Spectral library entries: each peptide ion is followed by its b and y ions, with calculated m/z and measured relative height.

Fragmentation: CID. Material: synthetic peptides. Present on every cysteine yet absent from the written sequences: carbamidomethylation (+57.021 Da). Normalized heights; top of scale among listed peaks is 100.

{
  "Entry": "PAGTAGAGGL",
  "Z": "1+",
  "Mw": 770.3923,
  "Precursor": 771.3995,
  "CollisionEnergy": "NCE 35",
  "productMz": [603.310,526.262,445.241,640.305,398.203,583.283,674.347,546.288,455.225,374.203,327.166,226.119,246.145,317.182],
  "relInt": [100.00,79.98,60.01,45.00,39.99,32.50,25.00,20.00,17.50,15.00,12.50,7.50,2.50,2.50],
  "label": ["y8","b7","y6","b9","b5","b8","y9","y7","b6","y5","b4","b3","y3","y4"]
}

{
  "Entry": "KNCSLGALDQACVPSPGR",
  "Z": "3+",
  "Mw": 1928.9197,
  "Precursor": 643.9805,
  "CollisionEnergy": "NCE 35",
  "productMz": [513.278,709.332,772.377,579.782,612.346,664.325,801.374,635.814,257.143,329.193,544.264,843.414,731.350,386.692,600.296,603.292,844.435,1417.656,416.225,660.313,659.798,480.234,486.240,757.858,959.461,1087.520,1158.557,232.140,422.211,720.867,764.383,878.411,901.420,490.208,971.473,1086.500],
  "relInt": [100.00,79.00,26.00,18.99,13.00,12.00,12.00,10.00,9.00,9.00,9.00,9.00,7.00,6.00,6.00,6.00,6.00,6.00,5.00,5.00,4.00,3.00,3.00,3.00,3.00,3.00,3.00,2.00,2.00,2.00,2.00,2.00,2.00,1.00,1.00,1.00],
  "label": ["y5","b13(2+)","y7","b11(2+)","y6","y13(2+)","b15(2+)","y12(2+)","y5(2+)","y3","b10(2+)","y8","b7","y7(2+)","y11(2+)","b5","b8","b13","y4","b6","b12(2+)","b9(2+)","y9(2+)","b14(2+)","b9","b10","b11","y2","y8(2+)","y14(2+)","y15(2+)","b17(2+)","y17(2+)","b4","y9","y10"]
}

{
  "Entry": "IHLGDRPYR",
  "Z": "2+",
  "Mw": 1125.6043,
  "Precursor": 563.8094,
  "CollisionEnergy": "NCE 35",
  "productMz": [536.283,591.336,251.150,435.235,507.267,364.234,692.384,952.500,438.738,763.385,876.469,175.119,296.172],
  "relInt": [100.00,18.01,10.00,9.00,6.00,5.00,4.00,4.00,3.00,2.00,2.00,1.00,1.00],
  "label": ["b5","y4","b2","y3","y8(2+)","b3","b6","b8","y7(2+)","y6","y7","y1","y4(2+)"]
}

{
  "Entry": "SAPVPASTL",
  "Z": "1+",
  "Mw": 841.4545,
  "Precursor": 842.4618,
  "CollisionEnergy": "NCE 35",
  "productMz": [488.271,684.393,711.367,452.250,610.320,523.287,256.129,320.182,355.198],
  "relInt": [100.00,58.98,10.00,8.00,5.00,4.00,2.00,1.00,1.00],
  "label": ["y5","y7","b8","b5","b7","b6","b3","y3","b4"]
}

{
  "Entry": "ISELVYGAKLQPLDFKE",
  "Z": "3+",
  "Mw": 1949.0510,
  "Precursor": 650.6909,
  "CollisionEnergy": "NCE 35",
  "productMz": [705.382,875.475,754.411,623.346,918.991,748.388,810.953,601.843,876.446,542.318,374.697,706.911,594.835,423.224,764.424,443.250,330.166,538.251,559.316,1202.678,833.440,762.403,902.006,1074.619,201.123,276.155,326.171,481.271,837.959,961.535,438.727,495.269,537.813,989.530],
  "relInt": [100.00,42.99,38.99,36.01,30.00,28.00,24.00,18.99,18.01,13.00,12.00,9.00,8.00,7.00,7.00,6.00,5.00,5.00,5.00,5.00,4.00,3.00,3.00,3.00,2.00,2.00,2.00,2.00,2.00,2.00,1.00,1.00,1.00,1.00],
  "label": ["b6","y15(2+)","y13(2+)","y11(2+)","y16(2+)","y6","y14(2+)","b11(2+)","y7","b5","y6(2+)","b13(2+)","y10(2+)","y3","b14(2+)","b4","b3","y4","y9(2+)","b11","b8","b7","b16(2+)","b10","b2","y2","y5(2+)","b9(2+)","b15(2+)","b9","y7(2+)","y8(2+)","b10(2+)","y8"]
}

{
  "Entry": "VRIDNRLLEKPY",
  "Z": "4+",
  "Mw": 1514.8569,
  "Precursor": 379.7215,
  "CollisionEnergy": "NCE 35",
  "productMz": [472.937,434.262,516.795,536.271,242.648,370.552,256.177,490.804,574.309,420.903,630.851,279.134,407.229,289.843,252.149,369.261,484.288,445.602,459.774,327.538,649.356,128.592,555.325,182.081,185.134,325.181,344.866,413.251],
  "relInt": [100.00,77.00,56.01,38.99,16.00,16.00,15.00,15.00,15.00,14.00,12.00,10.00,10.00,8.00,7.00,7.00,7.00,6.00,6.00,4.00,4.00,3.00,3.00,2.00,2.00,2.00,2.00,2.00],
  "label": ["y11(3+)","b7(2+)","y8(2+)","y4","b4(2+)","b9(3+)","b2","b8(2+)","y9(2+)","y10(3+)","y10(2+)","y2","y3","b7(3+)","b6(3+)","b3","b4","b11(3+)","y7(2+)","b8(3+)","y5","b2(2+)","b9(2+)","y1","b3(2+)","y5(2+)","y8(3+)","b10(3+)"]
}